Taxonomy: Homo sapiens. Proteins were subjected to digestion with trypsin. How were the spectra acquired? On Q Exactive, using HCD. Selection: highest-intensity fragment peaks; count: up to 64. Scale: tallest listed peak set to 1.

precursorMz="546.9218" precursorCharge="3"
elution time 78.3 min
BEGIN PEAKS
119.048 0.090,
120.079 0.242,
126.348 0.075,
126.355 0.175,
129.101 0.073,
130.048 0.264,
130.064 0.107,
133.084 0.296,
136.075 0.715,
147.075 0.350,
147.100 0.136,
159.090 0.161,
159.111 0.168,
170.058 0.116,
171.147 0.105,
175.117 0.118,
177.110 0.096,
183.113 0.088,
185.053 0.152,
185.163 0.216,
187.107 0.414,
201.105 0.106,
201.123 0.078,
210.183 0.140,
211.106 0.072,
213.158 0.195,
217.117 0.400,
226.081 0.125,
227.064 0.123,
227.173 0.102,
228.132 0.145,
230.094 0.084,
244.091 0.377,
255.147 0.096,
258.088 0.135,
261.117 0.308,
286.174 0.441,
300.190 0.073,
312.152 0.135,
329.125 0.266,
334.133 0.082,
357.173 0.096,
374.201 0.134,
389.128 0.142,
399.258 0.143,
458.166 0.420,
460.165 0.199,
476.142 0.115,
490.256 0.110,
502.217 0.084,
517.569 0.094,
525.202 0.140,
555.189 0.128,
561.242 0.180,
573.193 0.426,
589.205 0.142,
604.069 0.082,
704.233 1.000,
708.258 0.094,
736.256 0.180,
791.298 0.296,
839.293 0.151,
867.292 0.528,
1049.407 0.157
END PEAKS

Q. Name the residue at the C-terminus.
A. Glutamine, i.e. Q.

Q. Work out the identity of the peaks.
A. [(147.08, "y1 +Q"), (261.12, "y2 +N"), (374.20, "y3 +L"), (389.13, "b3 +MPC[Carbamidomethyl]"), (460.17, "b4 +A"), (589.21, "b5 +E"), (704.23, "b6 +D"), (867.29, "b7 +Y"), (130.05, "y1-NH3"), (244.09, "y2-NH3"), (357.17, "y3-NH3"), (1049.41, "b9-H2O"), (201.11, "a2"), (839.29, "a7"), (286.17, "int SVV"), (300.19, "int LSV"), (329.13, "int PC[Carbamidomethyl]A"), (399.26, "int LSVV"), (458.17, "int PC[Carbamidomethyl]AE"), (476.14, "int C[Carbamidomethyl]AED"), (573.19, "int PC[Carbamidomethyl]AED"), (736.26, "int PC[Carbamidomethyl]AEDY"), (136.08, "immonium Y")]

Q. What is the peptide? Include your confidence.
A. MPC[Carbamidomethyl]AEDYLSVVLNQ
Match confidence: 0.99
Close rivals: none

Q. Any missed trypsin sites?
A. No.

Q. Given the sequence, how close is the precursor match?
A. The calculated m/z equals 546.9216; accordingly, the error equals +0.4 ppm.

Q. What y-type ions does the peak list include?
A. y1, y2 and y3.

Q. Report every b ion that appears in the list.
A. b3, b4, b5, b6 and b7.